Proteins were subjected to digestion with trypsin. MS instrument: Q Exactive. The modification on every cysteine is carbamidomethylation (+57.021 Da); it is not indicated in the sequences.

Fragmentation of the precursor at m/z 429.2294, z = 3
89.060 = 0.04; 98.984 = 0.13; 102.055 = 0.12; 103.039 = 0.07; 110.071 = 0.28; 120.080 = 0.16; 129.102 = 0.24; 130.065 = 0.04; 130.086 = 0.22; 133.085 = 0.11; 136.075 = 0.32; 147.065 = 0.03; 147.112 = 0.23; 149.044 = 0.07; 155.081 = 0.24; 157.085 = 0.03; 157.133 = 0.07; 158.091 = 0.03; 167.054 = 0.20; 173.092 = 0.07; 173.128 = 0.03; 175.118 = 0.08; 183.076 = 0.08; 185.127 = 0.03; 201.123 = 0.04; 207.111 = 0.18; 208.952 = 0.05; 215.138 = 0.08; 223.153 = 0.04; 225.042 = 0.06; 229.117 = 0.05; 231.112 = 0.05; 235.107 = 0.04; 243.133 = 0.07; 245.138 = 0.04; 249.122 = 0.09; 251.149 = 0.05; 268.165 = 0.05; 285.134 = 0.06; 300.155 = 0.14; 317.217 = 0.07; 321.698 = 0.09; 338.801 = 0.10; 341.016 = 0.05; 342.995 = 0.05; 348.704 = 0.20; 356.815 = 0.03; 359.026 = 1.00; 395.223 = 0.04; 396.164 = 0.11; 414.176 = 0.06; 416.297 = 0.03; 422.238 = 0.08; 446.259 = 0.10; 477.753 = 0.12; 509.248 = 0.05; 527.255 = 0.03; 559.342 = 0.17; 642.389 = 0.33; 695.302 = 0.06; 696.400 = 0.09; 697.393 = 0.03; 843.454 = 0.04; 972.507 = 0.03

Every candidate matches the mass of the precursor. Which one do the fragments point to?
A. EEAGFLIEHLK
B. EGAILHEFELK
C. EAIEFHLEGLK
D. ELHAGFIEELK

Candidate C, EAIEFHLEGLK. In terms of matched b and y ions, the counts are 1 for A, 1 for B, 8 for C and 2 for D.

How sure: very strong, 99%
Assigned peaks: a(1) 102.06, H immonium 110.07, F immonium 120.08, y(1)-H2O 129.10, y(1)-NH3 130.09, y(1) 147.11, a(2) 173.09, b(2)-H2O 183.08, int(LEG) 300.16, y(3) 317.22, y(6)(2+) 348.70, int(EFH-H2O) 396.16, int(EFH) 414.18, y(7)(2+) 422.24, y(4) 446.26, y(8)-H2O(2+) 477.75, int(IEFH) 527.26, y(5) 559.34, y(6) 696.40, y(8) 972.51